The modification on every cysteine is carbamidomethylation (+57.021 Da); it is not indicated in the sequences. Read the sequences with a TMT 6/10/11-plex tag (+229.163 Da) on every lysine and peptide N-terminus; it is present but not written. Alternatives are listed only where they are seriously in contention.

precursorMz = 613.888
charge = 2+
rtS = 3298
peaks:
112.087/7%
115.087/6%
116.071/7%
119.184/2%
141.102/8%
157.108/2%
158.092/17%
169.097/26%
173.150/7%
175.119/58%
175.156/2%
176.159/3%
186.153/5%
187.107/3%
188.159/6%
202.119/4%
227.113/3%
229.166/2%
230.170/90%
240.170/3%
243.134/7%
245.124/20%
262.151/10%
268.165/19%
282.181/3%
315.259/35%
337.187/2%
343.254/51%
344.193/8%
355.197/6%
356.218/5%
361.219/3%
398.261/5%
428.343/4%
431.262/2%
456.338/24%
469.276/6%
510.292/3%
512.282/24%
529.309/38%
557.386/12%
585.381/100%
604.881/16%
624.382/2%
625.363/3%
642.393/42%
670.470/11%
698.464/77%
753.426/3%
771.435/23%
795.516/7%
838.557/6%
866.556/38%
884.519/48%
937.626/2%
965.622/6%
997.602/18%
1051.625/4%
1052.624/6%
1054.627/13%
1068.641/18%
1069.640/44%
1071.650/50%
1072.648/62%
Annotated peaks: y(1) +R at 175.12 | y(2) +S at 262.15 | y(3) +V at 361.22 | y(5) +PA at 529.31 | y(6) +I at 642.39 | y(7) +E at 771.44 | y(8) +L at 884.52 | b(1) +L at 343.25 | b(2) +L at 456.34 | b(3) +E at 585.38 | b(4) +I at 698.46 | b(5) +P at 795.52 | b(6) +A at 866.56 | b(7) +V at 965.62 | y(1)-H2O at 157.11 | y(1)-NH3 at 158.09 | y(2)-NH3 at 245.12 | y(3)-NH3 at 344.19 | y(5)-NH3 at 512.28 | y(6)-H2O at 624.38 | y(6)-NH3 at 625.36 | y(7)-H2O at 753.43 | a(1) at 315.26 | a(2) at 428.34 | a(3) at 557.39 | a(4) at 670.47 | a(6) at 838.56 | a(7) at 937.63 | prec-H2O++ at 604.88 | int(PA-CO) at 141.10 | int(PA) at 169.10 | int(VS) at 187.11 | int(LE) at 243.13 | int(PAV) at 268.17 | int(IPA) at 282.18 | int(PAVS) at 355.20 | int(LEI) at 356.22 | Imm-R-NH3 at 112.09 | whole tag at 230.17
Possible sequences:
* LLEIPAVSR | 0.99
PTMs: only the fixed ones; Elemental formula: C53[13C]4H100N13[15N]O15; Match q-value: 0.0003; Species: Rattus norvegicus

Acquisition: The sample under study is from Rattus norvegicus. Thermal proteome profiling is applied to tissues from animals dosed with the histone deacetylase inhibitor panobinostat, and to whole blood, to map proteome-wide thermal stability and organ-specific target and off-target engagement. Samples heated across a temperature range are multiplexed with TMT10 labels, so each run holds several temperature points. Heated tissue or blood lysates processed with modified SP3, trypsin digestion, TMT10 labelling; shotgun LC-MS/MS on Q Exactive and Orbitrap Fusion Lumos. Protein cleavage by trypsin. Precursors were fragmented using HCD.